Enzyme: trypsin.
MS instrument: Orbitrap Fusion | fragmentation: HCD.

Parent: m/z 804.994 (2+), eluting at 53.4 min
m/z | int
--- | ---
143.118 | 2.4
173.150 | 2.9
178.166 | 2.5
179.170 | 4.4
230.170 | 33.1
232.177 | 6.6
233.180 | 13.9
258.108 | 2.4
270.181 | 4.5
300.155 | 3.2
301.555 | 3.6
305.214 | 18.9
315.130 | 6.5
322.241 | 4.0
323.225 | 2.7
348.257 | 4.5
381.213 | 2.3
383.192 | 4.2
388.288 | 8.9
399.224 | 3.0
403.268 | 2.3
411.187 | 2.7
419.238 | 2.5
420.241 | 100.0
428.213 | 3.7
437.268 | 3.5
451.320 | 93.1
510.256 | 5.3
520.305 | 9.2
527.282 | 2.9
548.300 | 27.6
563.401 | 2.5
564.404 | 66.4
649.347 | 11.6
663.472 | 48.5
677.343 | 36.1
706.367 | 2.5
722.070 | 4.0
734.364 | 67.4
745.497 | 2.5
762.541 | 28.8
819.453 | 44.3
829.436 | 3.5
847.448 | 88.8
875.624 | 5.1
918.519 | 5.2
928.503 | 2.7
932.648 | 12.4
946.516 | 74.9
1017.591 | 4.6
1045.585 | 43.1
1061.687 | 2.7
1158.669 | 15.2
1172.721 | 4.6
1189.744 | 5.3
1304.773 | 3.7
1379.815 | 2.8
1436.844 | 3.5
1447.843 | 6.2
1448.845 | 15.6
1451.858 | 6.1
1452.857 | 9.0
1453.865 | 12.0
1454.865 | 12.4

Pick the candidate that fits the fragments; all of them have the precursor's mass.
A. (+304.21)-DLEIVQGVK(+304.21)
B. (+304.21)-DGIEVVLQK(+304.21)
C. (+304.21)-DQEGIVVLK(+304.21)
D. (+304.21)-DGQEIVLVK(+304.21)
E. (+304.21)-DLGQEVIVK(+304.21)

Choice C ((+304.21)-DQEGIVVLK(+304.21)).

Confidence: confident, 99%
Annotated peaks:
- int(QE), 258.108
- int(GIV), 270.181
- int(EGI), 300.155
- tag ion, 305.214
- int(QEG), 315.130
- int(EGIV), 399.224
- b1, 420.241
- int(QEGI), 428.213
- y1, 451.320
- a2, 520.305
- b2, 548.300
- y2, 564.404
- a3, 649.347
- y3, 663.472
- b3, 677.343
- a4, 706.367
- b4, 734.364
- y4, 762.541
- a5, 819.453
- b5-H2O, 829.436
- b5, 847.448
- y5, 875.624
- a6, 918.519
- b6-H2O, 928.503
- y6, 932.648
- b6, 946.516
- a7, 1017.591
- b7, 1045.585
- y7, 1061.687
- b8, 1158.669
- y8-NH3, 1172.721
- y8, 1189.744